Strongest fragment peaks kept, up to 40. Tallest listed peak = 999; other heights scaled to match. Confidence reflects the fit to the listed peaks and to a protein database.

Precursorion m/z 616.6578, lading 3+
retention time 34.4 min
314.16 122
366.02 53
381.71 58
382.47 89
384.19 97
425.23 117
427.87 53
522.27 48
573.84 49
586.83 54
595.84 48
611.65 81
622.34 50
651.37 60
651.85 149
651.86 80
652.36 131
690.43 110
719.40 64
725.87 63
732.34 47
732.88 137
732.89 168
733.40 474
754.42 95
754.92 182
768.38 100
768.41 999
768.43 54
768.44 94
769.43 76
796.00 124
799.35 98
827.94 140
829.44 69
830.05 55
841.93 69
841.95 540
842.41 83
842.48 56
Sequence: YLRGSGQARALQYAFF
Certainty: very likely
PTMs: none
Formula: C86H126N24O22
Calculated mass: 1846.9479 Da
Mass error: +2.0 ppm
Intensity explained: 41%
Bond coverage: 5 of 15
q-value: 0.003
Protein match: Peroxisomal bifunctional enzyme (Ehhadh, Q9DBM2)
Location: 256-271
Taxon: Mus musculus
Order not fixed by the main ion series: Y1-Q7, A8-Q12
Peaks accounted for: 384.19 is y3, 381.71 is b7 2+, 651.37 is b12 2+, 732.89 is b13 2+, 768.41 is b14 2+, 841.95 is b15 2+, 842.41 is y7-NH3, 522.27 is b10-NH3 2+, 651.86 is b12 2+ isotope

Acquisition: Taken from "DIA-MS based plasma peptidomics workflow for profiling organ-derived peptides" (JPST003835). The sample analysed here came from Mus musculus. Conditions of this sample: material: liver; extract: endogenous peptide extract. Sample preparation did not include digestion with a protease. Instrument for these spectra: timsTOF HT.